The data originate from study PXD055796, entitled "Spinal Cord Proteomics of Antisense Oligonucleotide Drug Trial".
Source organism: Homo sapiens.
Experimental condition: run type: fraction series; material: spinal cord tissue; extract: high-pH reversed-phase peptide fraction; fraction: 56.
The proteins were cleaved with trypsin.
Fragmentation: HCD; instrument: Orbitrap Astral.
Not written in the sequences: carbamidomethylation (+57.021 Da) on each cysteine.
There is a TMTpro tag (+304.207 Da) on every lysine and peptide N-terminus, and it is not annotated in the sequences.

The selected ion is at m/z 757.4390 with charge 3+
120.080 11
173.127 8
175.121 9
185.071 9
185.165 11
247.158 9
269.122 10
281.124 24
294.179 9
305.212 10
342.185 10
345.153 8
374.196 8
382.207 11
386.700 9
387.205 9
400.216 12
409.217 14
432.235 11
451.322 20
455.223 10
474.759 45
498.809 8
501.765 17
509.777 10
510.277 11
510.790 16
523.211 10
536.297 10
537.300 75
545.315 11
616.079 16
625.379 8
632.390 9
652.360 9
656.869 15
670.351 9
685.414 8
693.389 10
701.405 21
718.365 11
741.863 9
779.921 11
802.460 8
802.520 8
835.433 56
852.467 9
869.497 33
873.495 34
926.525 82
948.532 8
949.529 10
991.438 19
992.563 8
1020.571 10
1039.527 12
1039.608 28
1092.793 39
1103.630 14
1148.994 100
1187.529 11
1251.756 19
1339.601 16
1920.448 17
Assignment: MTPSNIAIVLGPNLLWAR [firm]
Chemical formula: C98[13C]7H173N25[15N]2O26S
Monoisotopic mass: 2269.2941 Da
Explained intensity: 33%
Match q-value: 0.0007
Species: Homo sapiens
Measured neutral mass: 2269.295 Da
Fragment ions: 926.53 y8; 537.30 b2; 835.43 b5; 869.50 y7; 1039.61 y9; 1251.76 y11; 382.21 internal-LGPN; 432.24 y3; 545.32 y4; 305.21 cleaved tag; 949.53 b6 isotope; 852.47 y7-NH3; 175.12 y1; 948.53 b6